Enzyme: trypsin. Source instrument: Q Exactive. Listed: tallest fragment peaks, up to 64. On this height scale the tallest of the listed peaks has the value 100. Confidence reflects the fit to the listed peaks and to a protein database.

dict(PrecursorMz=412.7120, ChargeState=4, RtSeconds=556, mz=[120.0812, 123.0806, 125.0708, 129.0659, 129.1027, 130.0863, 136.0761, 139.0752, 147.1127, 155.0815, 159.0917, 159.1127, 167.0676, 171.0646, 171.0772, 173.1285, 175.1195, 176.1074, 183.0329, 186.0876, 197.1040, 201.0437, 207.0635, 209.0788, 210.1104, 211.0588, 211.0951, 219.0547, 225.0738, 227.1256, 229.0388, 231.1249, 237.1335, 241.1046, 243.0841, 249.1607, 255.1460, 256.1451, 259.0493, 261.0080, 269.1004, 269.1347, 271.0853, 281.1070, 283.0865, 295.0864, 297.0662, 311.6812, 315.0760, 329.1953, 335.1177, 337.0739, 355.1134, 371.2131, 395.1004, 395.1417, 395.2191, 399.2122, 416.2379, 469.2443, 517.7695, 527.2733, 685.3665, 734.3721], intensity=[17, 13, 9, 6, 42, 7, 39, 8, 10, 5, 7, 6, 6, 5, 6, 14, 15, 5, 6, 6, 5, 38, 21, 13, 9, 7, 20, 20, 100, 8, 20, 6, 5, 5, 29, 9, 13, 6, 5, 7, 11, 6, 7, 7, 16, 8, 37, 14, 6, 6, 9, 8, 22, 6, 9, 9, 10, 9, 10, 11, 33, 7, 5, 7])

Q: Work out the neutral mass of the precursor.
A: The neutral mass is 1646.819 Da, from (m/z − 1.00728) × 4.

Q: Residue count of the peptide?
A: Residue count: 14.

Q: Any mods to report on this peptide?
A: Modifications to report: none.

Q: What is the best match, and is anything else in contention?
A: GRGQQSPWEHRGPR
Certainty: firm

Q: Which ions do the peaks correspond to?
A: 159.0917 imm(W); 175.1195 y1; 197.1040 b2-NH3; 255.1460 y2-NH3; 311.6812 y5 2+; 329.1953 y3; 399.2122 b4; 469.2443 y7 2+; 517.7695 y8 2+; 527.2733 b5; 734.3721 y6-NH3

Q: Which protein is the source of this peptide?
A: Putative periplasmic serine endoprotease DegP-like (NITMOv2_0222, A0A0K2G6R1), residues 99 to 112.

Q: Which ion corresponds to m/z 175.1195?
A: The annotation at m/z 175.1195 is y1, which stands for the last residue (R), charge 1+.

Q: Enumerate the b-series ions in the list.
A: b4 and b5.